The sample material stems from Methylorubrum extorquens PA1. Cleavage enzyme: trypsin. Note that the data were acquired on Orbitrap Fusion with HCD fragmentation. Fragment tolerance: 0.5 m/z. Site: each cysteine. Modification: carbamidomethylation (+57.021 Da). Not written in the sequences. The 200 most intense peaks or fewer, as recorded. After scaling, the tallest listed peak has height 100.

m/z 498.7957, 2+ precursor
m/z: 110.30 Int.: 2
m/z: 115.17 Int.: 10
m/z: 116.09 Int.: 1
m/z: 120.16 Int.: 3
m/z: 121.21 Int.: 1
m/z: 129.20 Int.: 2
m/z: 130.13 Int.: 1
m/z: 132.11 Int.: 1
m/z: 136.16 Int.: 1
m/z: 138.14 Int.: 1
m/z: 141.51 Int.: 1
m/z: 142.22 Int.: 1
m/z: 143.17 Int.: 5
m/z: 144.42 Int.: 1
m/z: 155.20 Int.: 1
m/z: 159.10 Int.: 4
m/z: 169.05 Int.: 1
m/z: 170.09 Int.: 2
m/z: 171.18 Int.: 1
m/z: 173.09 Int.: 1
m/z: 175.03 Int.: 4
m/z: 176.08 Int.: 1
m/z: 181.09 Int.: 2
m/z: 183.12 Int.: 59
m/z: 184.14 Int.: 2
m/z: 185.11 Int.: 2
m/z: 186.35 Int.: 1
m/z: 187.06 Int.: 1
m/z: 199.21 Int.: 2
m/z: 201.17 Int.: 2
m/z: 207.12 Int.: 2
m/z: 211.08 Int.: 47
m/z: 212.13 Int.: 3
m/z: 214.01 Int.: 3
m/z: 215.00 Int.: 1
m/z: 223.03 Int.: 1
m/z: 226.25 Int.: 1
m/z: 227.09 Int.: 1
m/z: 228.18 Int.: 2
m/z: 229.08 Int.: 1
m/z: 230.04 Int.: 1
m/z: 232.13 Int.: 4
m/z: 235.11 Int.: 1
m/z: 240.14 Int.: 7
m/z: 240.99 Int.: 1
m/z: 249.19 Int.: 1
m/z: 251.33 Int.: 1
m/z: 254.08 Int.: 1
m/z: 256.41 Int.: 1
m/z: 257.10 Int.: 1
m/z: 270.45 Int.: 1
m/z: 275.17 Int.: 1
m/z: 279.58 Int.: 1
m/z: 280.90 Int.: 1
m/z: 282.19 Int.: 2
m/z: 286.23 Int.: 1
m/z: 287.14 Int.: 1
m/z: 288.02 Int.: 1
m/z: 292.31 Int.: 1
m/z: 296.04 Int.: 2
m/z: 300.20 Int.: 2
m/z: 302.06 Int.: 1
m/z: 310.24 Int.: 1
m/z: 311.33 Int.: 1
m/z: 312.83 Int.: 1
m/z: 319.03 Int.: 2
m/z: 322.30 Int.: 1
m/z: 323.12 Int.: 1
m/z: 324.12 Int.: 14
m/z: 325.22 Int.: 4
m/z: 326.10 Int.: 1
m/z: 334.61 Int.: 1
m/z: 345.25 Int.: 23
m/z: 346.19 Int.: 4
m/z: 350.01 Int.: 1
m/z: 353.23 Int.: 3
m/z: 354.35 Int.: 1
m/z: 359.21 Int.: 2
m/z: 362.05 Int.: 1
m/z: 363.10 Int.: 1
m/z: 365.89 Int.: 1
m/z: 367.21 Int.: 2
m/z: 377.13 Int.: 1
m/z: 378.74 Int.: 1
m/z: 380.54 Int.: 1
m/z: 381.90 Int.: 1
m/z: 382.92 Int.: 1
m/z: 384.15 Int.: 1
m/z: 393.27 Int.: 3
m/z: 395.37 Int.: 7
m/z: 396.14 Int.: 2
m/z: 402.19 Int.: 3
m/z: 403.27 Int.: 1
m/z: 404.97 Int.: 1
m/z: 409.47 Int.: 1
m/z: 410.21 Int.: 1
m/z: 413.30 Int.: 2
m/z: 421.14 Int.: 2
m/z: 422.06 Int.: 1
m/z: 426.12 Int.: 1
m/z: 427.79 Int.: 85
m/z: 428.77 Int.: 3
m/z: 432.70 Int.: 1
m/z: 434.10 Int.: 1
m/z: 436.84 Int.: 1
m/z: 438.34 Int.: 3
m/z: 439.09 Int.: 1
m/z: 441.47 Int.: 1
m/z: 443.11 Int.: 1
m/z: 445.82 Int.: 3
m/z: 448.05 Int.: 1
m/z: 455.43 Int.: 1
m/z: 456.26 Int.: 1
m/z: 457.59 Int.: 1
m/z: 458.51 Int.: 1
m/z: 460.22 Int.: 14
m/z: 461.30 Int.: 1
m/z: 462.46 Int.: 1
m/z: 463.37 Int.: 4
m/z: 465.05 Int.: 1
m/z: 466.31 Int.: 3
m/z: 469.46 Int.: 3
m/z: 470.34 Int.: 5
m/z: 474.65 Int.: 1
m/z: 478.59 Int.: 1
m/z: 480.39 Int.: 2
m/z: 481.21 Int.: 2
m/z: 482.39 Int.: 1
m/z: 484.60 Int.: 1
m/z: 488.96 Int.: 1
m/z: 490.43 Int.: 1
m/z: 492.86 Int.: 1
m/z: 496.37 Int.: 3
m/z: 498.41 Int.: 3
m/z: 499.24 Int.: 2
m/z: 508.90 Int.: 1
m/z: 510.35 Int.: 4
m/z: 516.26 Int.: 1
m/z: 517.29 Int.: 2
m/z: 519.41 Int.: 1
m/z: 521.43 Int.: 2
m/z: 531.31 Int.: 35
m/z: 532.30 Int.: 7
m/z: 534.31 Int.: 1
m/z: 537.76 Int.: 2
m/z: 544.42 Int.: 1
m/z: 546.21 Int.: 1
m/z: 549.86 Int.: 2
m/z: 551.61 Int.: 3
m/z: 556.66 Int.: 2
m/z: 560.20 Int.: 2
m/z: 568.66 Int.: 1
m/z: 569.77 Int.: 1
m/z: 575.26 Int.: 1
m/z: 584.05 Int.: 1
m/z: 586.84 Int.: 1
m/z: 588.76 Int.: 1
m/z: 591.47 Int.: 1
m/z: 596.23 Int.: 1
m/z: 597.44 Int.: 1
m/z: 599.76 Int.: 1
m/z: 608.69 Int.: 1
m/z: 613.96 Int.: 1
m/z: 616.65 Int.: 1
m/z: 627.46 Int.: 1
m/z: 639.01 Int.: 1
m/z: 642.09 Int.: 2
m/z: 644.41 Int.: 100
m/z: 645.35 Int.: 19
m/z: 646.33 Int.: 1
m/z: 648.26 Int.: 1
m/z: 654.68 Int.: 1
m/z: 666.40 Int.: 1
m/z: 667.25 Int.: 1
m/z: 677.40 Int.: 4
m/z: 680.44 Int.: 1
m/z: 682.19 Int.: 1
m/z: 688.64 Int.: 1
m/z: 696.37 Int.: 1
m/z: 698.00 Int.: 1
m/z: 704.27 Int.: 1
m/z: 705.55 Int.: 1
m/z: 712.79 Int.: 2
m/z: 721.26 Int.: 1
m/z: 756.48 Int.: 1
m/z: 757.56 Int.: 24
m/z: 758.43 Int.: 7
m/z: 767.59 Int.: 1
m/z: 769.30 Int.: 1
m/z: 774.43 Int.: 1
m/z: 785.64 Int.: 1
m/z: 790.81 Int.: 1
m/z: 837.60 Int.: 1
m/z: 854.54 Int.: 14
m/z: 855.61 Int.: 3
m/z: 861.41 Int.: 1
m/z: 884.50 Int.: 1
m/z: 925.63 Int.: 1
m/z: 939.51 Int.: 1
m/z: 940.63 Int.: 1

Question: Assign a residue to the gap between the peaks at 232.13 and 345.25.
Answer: Gap of 113.12 observed, consistent with residue mass 113.08 for leucine or isoleucine (L/I).

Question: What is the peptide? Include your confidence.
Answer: AAPLLADLGR
How sure: 99%

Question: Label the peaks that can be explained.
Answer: 175.03 y1 +R, 232.13 y2 +G, 345.25 y3 +L, 460.22 y4 +D, 531.31 y5 +A, 644.41 y6 +L, 757.56 y7 +L, 854.54 y8 +P, 427.79 y8^2, 463.37 y9^2 +A, 143.17 b2 +AA, 240.14 b3 +P, 353.23 b4 +L, 466.31 b5 +L, 115.17 a2, 438.34 a5, 354.35 b4 M+1, 461.30 y4 M+1, 532.30 y5 M+1, 645.35 y6 M+1, 758.43 y7 M+1, 855.61 y8 M+1

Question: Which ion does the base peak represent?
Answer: Identity of m/z 644.41: y6 - the last 6 residues (LADLGR), charge 1+.

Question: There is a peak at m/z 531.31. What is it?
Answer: Peak m/z 531.31 -> y5: the last 5 residues (ADLGR), charge 1+.

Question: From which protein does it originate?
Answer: dTDP-4-dehydrorhamnose 3,5-epimerase (rfbC, A0AAX3WLI8), residues 172 to 181; it is shared, with other genes numbering 1.

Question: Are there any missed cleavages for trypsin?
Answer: It has none.